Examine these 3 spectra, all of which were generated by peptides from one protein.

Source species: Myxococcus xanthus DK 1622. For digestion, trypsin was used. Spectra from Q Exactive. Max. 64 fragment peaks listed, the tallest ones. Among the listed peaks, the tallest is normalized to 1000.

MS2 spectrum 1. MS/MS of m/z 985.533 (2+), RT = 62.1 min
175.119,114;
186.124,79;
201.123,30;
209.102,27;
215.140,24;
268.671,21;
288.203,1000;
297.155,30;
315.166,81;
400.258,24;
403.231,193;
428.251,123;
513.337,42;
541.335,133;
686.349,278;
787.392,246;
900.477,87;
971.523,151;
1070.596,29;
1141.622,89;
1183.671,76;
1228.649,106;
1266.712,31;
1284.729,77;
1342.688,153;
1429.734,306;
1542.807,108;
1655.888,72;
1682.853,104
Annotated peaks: y1 (175.119); y2 (288.203); y3 (403.231); y6 (686.349); y7 (787.392); y8 (900.477); y9 (971.523); y11 (1141.622); y12 (1228.649); y13 (1342.688); y14 (1429.734); y15 (1542.807); y16 (1655.888); b2 (186.124); b3 (315.166); b4 (428.251); b5 (541.335); b11 (1070.596); b12 (1183.671); b13 (1284.729); b17 (1682.853); b3-H2O (297.155); b13-H2O (1266.712); a4 (400.258); a5 (513.337); LS internal (201.123); IT internal (215.140)
Candidate: GKELLSNSGLAITPADN[Deamidated]LR (prob. 0.99)

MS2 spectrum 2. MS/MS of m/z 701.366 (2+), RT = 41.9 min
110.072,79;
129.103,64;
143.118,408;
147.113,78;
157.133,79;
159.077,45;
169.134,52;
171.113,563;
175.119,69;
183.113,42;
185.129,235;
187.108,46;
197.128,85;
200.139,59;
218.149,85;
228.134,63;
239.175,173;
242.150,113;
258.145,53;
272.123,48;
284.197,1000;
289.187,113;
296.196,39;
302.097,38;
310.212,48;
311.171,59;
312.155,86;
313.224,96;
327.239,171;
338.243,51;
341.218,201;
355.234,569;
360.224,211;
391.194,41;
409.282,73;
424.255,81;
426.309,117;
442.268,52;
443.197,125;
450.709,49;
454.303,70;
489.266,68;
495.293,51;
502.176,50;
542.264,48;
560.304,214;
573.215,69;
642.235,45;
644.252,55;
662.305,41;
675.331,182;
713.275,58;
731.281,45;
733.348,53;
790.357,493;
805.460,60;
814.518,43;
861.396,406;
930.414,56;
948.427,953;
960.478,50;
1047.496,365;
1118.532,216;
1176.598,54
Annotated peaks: y1 (147.113); y2 (218.149); y3 (289.187); y4 (360.224); y5 (489.266); y6 (560.304); y7 (675.331); y8 (790.357); y9 (861.396); y10 (948.427); y11 (1047.496); y12 (1118.532); b2 (171.113); b3 (284.197); b4 (355.234); b5 (454.303); y1-H2O (129.103); y2-H2O (200.139); y10-H2O (930.414); a2 (143.118); a4 (327.239); a5 (426.309); LA-CO internal (157.133); SA internal (159.077); LA internal (185.129); VS internal (187.108); AVS internal (258.145); AEA internal (272.123); AN[Deamidated]D internal (302.097)
Candidate: GILAVSAN[Deamidated]DAEAAAK (prob. 0.99)

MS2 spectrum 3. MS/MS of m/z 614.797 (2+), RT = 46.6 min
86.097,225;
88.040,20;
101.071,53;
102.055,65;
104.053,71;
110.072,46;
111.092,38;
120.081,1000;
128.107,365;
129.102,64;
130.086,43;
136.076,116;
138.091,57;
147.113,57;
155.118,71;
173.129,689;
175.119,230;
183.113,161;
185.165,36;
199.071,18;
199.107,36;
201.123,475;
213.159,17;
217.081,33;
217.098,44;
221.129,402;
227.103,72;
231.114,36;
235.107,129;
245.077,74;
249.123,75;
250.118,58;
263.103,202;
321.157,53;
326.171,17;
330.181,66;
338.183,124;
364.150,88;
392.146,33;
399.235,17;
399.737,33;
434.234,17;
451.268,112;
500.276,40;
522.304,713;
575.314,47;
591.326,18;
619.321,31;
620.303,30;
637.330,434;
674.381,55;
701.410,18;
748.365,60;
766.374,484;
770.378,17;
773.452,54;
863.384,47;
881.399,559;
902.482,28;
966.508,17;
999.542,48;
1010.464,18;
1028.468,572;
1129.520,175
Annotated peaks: y1 (175.119); y2 (338.183); y3 (451.268); y4 (522.304); y5 (637.330); y6 (766.374); y7 (881.399); y8 (1028.468); y9 (1129.520); b2 (201.123); y2-NH3 (321.157); y5-NH3 (620.303); y6-H2O (748.365); y7-H2O (863.384); y8-H2O (1010.464); b2-H2O (183.113); b3-H2O (330.181); a2 (173.129); DE-CO internal (217.081); TF-CO internal (221.129); TF-H2O internal (231.114); FD-CO internal (235.107); DE internal (245.077); TF internal (249.123); FD internal (263.103); TFD internal (364.150); FDE internal (392.146); imm L/I (86.097); imm D (88.040); imm E (102.055); imm F (120.081); imm Y (136.076)
Candidate: VTFDEN[Deamidated]ALYR (prob. 0.99)

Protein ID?
Succinate--CoA ligase [ADP-forming] subunit beta (sucC, Q1D6I9).

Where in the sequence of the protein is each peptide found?
GILAVSANDAEAAAK (22-36), VTFDENALYR (216-225), GKELLSNSGLAITPADNLR (357-375).

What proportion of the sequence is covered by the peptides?
11% of the sequence (44 out of 386 residues).